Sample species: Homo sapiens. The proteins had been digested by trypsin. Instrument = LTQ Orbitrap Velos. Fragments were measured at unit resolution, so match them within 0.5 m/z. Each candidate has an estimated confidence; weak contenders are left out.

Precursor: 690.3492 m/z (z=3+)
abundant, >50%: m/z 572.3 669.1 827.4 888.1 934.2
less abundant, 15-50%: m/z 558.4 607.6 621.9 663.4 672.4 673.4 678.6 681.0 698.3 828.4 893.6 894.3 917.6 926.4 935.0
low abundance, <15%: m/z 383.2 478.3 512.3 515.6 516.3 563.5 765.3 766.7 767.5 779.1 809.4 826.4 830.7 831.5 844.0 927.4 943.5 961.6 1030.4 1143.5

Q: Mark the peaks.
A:
y3 383.2
y4 512.3
y6 698.3
y7 827.4
y8 926.4
y14^2+ 830.7
y15^2+ 888.1
y16^2+ 961.6
b6 765.3
b7 894.3
b8 1030.4
b8^2+ 515.6
b9 1143.5
b9^2+ 572.3
b10^2+ 621.9
b14^2+ 844.0
b15^2+ 893.6
y7-H2O 809.4
b9-H2O^2+ 563.5
b16-H2O^2+ 934.2
y7 13C 828.4
y8 13C 927.4

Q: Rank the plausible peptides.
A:
1. M[+15.9949]FNQDIEK[+8.0142]LVEGEEVVR[+10.0083] (secure, 99%)

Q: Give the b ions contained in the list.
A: b6, b7, b8, b9, b10, b14 and b15.

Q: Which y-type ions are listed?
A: y3, y4, y6, y7, y8, y14, y15 and y16.